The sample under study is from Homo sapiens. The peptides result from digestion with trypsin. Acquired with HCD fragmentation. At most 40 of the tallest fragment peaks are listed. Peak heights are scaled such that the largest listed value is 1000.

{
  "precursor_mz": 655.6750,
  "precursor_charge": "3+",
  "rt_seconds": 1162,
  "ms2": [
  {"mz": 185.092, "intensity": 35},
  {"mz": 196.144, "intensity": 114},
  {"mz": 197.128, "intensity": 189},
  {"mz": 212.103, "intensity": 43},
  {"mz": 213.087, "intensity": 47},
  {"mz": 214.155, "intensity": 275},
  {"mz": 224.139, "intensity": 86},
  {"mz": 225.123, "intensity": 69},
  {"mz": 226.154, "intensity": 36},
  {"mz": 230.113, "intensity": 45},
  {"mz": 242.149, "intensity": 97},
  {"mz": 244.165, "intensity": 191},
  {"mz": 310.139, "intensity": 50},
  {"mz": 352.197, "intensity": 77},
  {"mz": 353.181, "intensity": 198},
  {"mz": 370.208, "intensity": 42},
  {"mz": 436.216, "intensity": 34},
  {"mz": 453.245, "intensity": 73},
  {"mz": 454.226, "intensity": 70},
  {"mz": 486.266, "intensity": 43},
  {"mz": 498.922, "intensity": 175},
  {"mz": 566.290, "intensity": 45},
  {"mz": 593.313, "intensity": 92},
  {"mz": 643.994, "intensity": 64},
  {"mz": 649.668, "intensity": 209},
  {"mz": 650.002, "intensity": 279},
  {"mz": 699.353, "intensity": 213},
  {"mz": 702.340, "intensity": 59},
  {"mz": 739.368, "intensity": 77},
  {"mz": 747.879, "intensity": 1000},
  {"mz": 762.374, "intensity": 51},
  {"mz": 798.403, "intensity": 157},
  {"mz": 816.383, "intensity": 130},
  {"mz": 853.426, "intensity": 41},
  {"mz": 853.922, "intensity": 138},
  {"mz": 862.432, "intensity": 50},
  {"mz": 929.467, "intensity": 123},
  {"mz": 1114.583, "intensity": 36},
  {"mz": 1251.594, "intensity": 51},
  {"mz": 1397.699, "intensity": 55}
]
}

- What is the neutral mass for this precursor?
  1964.003 Da. Working: subtract the proton mass 1.00728 from the m/z, then multiply by 3.

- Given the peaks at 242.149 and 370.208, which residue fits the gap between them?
  The spacing of 128.059 matches glutamine (Q), whose residue mass is 128.059.

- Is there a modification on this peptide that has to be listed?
  Negative.

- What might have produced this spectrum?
    QIQTPPDAGKLNSENQPK, probability 99%

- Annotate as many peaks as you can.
    244.165 y2
  486.266 y4
  702.340 y6
  816.383 y7
  929.467 y8
  1114.583 y10
  593.313 y11²⁺
  1397.699 y13
  699.353 y13²⁺
  747.879 y14²⁺
  798.403 y15²⁺
  862.432 y16²⁺
  242.149 b2
  370.208 b3
  226.154 y2-H2O
  739.368 y14-NH3²⁺
  853.426 y16-H2O²⁺
  853.922 y16-NH3²⁺
  224.139 b2-H2O
  225.123 b2-NH3
  352.197 b3-H2O
  353.181 b3-NH3
  453.245 b4-H2O
  454.226 b4-NH3
  762.374 b7-H2O
  214.155 a2
  649.668 precursor-H2O³⁺
  650.002 precursor-NH3³⁺
  185.092 int PD-CO
  212.103 int QT-H2O
  213.087 int PD
  230.113 int QT
  310.139 int PPD
  566.290 int PPDAGK